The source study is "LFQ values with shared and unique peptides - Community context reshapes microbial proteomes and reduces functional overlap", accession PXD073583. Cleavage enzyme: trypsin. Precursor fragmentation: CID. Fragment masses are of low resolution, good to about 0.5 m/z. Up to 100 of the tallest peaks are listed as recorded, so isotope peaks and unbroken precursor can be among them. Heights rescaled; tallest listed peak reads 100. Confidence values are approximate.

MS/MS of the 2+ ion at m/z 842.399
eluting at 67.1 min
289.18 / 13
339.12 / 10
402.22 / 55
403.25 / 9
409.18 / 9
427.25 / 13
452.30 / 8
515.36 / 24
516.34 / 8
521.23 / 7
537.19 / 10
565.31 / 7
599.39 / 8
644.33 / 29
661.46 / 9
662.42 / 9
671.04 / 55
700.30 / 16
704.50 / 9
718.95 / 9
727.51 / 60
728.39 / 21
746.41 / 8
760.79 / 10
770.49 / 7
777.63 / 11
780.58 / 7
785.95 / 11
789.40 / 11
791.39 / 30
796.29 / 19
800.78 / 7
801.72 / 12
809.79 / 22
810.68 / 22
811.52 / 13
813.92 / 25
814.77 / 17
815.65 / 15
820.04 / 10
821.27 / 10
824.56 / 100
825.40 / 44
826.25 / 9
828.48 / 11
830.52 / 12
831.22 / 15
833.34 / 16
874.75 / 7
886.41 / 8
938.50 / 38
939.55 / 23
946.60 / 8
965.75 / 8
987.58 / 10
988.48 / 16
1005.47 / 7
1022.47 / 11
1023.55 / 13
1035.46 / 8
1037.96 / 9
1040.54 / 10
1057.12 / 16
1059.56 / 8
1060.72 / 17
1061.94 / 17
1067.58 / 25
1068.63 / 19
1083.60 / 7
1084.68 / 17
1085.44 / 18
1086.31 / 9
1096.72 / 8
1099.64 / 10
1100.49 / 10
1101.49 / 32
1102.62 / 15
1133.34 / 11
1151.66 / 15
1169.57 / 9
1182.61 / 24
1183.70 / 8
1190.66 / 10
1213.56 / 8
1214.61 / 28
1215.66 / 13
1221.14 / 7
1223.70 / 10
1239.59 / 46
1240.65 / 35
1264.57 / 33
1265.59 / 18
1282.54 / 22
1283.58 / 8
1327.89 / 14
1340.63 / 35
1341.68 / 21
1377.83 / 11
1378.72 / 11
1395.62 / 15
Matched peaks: y2 289.18; y3 402.22; y4 515.36; y5 644.33; y6 791.39; y7 938.50; y8 1067.58; y9 1182.61; y10 1239.59; y11 1340.63; y11²⁺ 671.04; y12²⁺ 727.51; b7 746.41; b9 1040.54; b10 1169.57; b11 1282.54; b12 1395.62; b4-H2O 427.25; b9-H2O 1022.47; b11-H2O 1264.57; precursor-H2O²⁺ 833.34; y3 M+1 403.25; y4 M+1 516.34; y7 M+1 939.55; y8 M+1 1068.63; y9 M+1 1183.70; y10 M+1 1240.65; b11-H2O M+1 1265.59; b11 M+1 1283.58; y11 M+1 1341.68
Proposed sequence: ETITGDEFM[Oxidation]EILNR (0.99)
Elemental formula: C71H114N18O27S
Bond coverage: 11 of 13
Neutral mass: 1682.783 Da
Stretches of unproven order: E1-T2, N13-R14